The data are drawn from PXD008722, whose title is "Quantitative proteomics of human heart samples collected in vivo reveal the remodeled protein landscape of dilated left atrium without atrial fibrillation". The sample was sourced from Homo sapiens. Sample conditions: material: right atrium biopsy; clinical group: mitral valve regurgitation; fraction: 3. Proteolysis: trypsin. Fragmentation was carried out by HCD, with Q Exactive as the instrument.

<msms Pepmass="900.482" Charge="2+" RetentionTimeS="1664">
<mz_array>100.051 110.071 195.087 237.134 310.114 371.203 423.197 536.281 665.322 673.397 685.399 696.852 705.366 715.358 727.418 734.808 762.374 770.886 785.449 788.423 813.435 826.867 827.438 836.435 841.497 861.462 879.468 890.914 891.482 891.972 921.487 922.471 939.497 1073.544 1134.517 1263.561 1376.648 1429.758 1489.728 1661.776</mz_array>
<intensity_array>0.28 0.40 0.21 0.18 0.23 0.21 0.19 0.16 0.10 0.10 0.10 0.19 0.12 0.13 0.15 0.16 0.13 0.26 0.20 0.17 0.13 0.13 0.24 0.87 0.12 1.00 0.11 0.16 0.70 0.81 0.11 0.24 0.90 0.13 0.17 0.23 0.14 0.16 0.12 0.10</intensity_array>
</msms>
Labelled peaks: 861.462 y7; 1073.544 y9 +PD; 1429.758 y12 +SLR; 371.203 b3 +VRD; 727.418 b6 +SLR; 939.497 b8 +PD; 705.366 b12++; 770.886 b13++ +M; 921.487 b8-H2O; 922.471 b8-NH3; 696.852 b12-NH3++; 762.374 b13-NH3++; 891.482 precursor-H2O++; 891.972 precursor-NH3++; 195.087 int. HG; 310.114 int. DHG; 423.197 int. DHGL; 110.071 imm. H
Proposed sequence: VRDSLRPDHGLYMIK (prob. 90%)
Intensity explained: 60%
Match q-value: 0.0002